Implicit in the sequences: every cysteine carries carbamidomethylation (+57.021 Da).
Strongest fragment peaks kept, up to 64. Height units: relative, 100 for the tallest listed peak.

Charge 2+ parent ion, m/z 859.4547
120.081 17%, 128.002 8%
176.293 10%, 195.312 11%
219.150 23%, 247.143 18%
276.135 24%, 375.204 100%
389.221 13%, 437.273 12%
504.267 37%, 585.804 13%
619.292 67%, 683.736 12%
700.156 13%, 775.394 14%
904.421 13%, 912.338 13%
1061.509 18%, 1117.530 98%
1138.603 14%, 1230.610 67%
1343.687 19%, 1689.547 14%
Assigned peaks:
120.08  imm(F)
219.15  a2
247.14  b2
276.14  int. FQ
375.20  b3
504.27  y4
619.29  y5
775.39  y7
904.42  y8
1117.53  y11
1230.61  y12
1343.69  y13
Suggested sequence: VFQLLGGVEGVN[Deamidated]DELK
Match confidence: confident
Close rivals: none in contention
Mods: deamidation on N12
Elemental formula: C77H124N18O26
Calculated mass: 1716.8934 Da
Precursor mass error: +0.8 ppm
Share of listed intensity explained: 77%
Bond coverage: 8 of 15
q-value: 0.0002
Protein match: Protein PTCD3 homolog, mitochondrial-like (LOC113508484, A0A7E5X4M0)
Protein's organism: Trichoplusia ni
Measured neutral mass: 1716.895 Da
Residues whose order the peaks leave open: V1-F2, G6-V8, G10-V11, D13-K16

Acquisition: The study's record names Spodoptera frugiperda and Trichoplusia ni. Recorded for this sample: strain: High Five; material: cells; extract: tryptic peptides, high pH reversed-phase prefractionated; method: MaxQuant Andromeda peak list, HCD FTMS. Cleaved with trypsin. Peaks come from MaxQuant's processed lists, in which most multiply charged fragments are given as 1+.